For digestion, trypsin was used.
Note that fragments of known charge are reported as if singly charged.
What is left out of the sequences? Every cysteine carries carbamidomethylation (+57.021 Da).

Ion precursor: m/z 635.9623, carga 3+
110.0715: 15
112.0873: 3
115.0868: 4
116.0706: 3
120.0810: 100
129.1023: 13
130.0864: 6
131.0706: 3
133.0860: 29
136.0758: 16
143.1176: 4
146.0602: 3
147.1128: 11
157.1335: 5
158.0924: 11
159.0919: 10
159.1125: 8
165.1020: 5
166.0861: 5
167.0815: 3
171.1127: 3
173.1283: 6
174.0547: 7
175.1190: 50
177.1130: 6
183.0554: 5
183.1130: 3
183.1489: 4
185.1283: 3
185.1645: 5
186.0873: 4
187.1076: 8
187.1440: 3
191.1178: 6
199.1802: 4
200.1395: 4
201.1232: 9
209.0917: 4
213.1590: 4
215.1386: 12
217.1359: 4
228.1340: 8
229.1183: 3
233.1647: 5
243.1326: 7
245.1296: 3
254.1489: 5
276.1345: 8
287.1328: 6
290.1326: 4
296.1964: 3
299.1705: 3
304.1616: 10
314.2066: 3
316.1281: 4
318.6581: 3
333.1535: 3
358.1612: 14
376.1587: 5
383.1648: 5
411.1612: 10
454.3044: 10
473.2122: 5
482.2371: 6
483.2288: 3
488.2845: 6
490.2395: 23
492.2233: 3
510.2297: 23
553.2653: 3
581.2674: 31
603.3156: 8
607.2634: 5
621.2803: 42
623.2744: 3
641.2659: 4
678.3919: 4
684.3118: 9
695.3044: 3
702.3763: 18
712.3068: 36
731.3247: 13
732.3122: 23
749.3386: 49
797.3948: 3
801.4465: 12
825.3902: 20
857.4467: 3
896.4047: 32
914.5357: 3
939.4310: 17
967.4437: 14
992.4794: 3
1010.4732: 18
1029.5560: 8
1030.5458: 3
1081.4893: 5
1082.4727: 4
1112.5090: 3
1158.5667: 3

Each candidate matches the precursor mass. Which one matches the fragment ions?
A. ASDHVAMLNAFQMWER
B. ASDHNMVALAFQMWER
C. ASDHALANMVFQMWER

Chosen: A (ASDHVAMLNAFQMWER).

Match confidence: 99%
Fragment annotation: Imm-H = 110.0715, Imm-R-NH3 = 112.0873, Imm-F = 120.0810, int VA-CO = 143.1176, y1-NH3 = 158.0924, Imm-W = 159.0919, int VA = 171.1127, y1 = 175.1190, int NA = 186.0873, int LN-CO = 200.1395, int ML-CO = 217.1359, int LN = 228.1340, int ML = 245.1296, int FQ = 276.1345, y2-NH3 = 287.1328, int LNA = 299.1705, y2 = 304.1616, int WE = 316.1281, int NAF = 333.1535, a4 = 383.1648, b4 = 411.1612, y3-NH3 = 473.2122, a5 = 482.2371, y3 = 490.2395, b5-H2O = 492.2233, b5 = 510.2297, b6 = 581.2674, y4 = 621.2803, a7 = 684.3118, b7 = 712.3068, y5-H2O = 731.3247, y5-NH3 = 732.3122, y5 = 749.3386, a8 = 797.3948, b8 = 825.3902, y6 = 896.4047, b9 = 939.4310, y7 = 967.4437, b10 = 1010.4732, y8 = 1081.4893